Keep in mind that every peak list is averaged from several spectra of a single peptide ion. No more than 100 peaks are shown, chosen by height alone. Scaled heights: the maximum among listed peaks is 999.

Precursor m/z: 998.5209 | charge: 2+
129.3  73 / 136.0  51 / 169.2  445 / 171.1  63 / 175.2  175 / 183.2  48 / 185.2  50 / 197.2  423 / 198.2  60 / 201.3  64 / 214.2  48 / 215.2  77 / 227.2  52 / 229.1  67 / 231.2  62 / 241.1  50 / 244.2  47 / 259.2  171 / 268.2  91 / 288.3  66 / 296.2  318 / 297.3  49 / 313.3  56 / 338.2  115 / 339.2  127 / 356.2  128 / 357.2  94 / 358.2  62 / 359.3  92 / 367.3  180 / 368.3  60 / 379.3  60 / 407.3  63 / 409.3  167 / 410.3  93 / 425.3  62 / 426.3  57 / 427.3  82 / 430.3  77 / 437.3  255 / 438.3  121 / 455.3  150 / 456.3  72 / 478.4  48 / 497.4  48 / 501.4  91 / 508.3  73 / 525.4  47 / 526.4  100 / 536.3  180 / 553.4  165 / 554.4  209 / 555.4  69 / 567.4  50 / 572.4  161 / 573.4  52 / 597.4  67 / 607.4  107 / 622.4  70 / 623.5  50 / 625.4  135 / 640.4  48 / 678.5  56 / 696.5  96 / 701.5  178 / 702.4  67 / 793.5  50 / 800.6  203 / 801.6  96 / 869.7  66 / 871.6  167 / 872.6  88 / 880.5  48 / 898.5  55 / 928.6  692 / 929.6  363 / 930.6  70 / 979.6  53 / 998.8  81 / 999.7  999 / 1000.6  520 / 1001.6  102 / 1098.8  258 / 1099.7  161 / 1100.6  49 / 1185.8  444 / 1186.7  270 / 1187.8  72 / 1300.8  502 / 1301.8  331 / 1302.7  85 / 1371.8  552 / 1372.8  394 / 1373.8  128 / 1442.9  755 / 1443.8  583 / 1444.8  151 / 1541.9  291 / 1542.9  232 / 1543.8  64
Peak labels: 175.2 y1, 288.3 y2, 359.3 y3, 430.3 y4, 501.4 y5, 572.4 y6, 701.5 y7, 800.6 y8, 871.6 y9, 928.6 y10, 1098.8 y12, 1185.8 y13, 1300.8 y14, 1371.8 y15, 1442.9 y16, 1541.9 y17, 869.7 y19(2+), 259.2 b2, 356.2 b3, 455.3 b4, 554.4 b5, 625.4 b6, 696.5 b7, 898.5 b9, 241.1 b2-H2O, 338.2 b3-H2O, 437.3 b4-H2O, 536.3 b5-H2O, 607.4 b6-H2O, 678.5 b7-H2O, 793.5 b8-H2O, 880.5 b9-H2O, 979.6 b10-H2O, 231.2 a2, 427.3 a4, 526.4 a5, 597.4 a6, 573.4 y6 13C, 702.4 y7 13C, 801.6 y8 13C, 872.6 y9 13C, 929.6 y10 13C, 1099.7 y12 13C, 1186.7 y13 13C, 1301.8 y14 13C, 1372.8 y15 13C, 1443.8 y16 13C, 1542.9 y17 13C
Sequences that fit: {"EEPVVAADSVAGAVEAAAALR": "very high"}
Mods: none | Bond coverage: 18 of 20 | Residues the ladder does not order: V10-A11

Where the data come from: Sample origin: Zea mays. Peptides were fragmented with HCD. Fragments were measured at unit resolution, so match them within 0.5 m/z.